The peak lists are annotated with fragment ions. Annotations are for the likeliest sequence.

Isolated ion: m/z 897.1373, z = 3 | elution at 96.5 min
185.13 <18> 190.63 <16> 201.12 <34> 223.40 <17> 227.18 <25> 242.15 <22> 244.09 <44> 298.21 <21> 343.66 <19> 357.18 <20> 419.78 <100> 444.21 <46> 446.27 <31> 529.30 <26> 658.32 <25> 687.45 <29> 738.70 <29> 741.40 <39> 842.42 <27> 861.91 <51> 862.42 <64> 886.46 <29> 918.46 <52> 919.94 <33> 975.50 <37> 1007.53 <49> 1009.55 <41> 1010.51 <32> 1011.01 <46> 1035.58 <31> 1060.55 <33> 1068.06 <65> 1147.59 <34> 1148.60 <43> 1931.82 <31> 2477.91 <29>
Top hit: no reliable match
Precursor neutral mass: 2688.390 Da

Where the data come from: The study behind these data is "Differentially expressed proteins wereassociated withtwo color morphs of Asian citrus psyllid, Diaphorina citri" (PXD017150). Organism of origin: Diaphorina citri. Digestion enzyme: trypsin. Run on Q Exactive.